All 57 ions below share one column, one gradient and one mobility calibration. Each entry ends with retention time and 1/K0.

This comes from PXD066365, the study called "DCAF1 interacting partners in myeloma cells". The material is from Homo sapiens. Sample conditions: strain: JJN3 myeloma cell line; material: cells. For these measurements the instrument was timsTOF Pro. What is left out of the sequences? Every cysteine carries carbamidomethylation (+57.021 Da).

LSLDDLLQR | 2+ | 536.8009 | 93.0 min | 0.868
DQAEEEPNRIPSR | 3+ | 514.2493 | 38.3 min | 0.756
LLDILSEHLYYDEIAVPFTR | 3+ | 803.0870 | 109.0 min | 0.949
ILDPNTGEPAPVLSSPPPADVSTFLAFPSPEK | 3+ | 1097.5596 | 108.4 min | 1.109
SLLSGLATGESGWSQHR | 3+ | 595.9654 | 79.4 min | 0.890
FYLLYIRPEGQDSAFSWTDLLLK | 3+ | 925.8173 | 114.0 min | 1.019
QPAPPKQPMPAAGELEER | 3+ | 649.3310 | 54.2 min | 0.856
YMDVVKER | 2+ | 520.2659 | 38.2 min | 0.863
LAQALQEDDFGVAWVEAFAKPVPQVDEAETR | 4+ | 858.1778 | 109.4 min | 1.013
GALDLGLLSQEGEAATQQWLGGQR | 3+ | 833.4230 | 109.4 min | 1.065
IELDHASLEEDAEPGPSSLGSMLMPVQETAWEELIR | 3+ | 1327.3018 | 113.2 min | 1.186
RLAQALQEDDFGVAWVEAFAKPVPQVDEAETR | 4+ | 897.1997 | 106.3 min | 1.062
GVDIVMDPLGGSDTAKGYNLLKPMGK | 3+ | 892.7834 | 94.3 min | 1.103
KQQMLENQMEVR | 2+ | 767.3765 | 44.2 min | 0.999
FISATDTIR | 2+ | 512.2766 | 53.8 min | 0.828
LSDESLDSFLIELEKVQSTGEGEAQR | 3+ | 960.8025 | 107.9 min | 1.007
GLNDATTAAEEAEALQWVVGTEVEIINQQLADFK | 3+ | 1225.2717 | 119.1 min | 1.213
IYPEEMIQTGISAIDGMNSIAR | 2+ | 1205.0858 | 111.5 min | 1.315
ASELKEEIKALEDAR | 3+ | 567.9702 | 71.0 min | 0.852
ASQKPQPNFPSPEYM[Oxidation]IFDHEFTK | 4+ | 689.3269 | 85.8 min | 0.894
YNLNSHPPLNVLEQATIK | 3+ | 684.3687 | 85.4 min | 0.862
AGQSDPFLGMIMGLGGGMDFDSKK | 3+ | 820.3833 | 110.4 min | 1.090
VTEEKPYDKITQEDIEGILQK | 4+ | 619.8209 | 83.3 min | 0.845
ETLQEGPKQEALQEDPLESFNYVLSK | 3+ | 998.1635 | 98.5 min | 1.012
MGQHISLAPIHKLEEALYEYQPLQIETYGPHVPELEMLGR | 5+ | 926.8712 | 110.1 min | 1.065
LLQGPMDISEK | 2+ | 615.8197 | 65.2 min | 0.902
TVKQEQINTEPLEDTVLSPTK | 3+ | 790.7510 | 75.2 min | 0.926
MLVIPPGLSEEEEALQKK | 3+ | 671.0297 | 90.5 min | 0.891
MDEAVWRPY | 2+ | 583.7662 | 72.7 min | 0.867
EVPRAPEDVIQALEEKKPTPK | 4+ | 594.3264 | 77.3 min | 0.861
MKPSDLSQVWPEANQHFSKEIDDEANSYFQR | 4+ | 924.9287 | 96.3 min | 0.935
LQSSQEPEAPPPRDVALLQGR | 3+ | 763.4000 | 65.5 min | 0.890
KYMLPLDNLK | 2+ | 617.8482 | 70.0 min | 0.945
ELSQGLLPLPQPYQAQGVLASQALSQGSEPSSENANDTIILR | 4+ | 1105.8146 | 108.3 min | 1.254
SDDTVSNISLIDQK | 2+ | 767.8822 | 69.1 min | 1.007
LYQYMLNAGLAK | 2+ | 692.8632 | 78.9 min | 0.983
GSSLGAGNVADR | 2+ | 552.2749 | 36.6 min | 0.852
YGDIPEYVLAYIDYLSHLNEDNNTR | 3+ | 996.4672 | 117.4 min | 1.000
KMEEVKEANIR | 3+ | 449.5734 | 33.1 min | 0.771
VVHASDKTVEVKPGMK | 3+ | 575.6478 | 33.6 min | 0.842
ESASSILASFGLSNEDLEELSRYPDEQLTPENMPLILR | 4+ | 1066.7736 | 115.1 min | 1.160
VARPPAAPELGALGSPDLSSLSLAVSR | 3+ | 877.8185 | 98.8 min | 0.999
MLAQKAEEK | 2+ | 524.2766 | 44.7 min | 0.853
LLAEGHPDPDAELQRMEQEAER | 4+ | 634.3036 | 81.1 min | 0.915
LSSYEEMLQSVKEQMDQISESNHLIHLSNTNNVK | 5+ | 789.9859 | 104.8 min | 1.006
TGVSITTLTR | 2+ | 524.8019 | 59.5 min | 0.829
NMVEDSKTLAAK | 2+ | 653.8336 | 40.0 min | 0.951
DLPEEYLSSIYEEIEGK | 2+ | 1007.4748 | 113.0 min | 1.153
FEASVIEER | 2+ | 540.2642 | 54.4 min | 0.865
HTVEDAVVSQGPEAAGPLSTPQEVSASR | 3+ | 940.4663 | 73.6 min | 0.978
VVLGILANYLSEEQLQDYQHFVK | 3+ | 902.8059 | 108.2 min | 1.082
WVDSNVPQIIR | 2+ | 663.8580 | 78.8 min | 0.919
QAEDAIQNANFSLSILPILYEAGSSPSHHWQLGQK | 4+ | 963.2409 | 108.3 min | 1.155
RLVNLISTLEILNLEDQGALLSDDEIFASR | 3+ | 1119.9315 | 116.5 min | 1.099
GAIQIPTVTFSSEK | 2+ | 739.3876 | 72.6 min | 0.997
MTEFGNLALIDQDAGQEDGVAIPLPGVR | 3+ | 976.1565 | 108.6 min | 1.016
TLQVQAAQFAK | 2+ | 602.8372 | 58.0 min | 0.893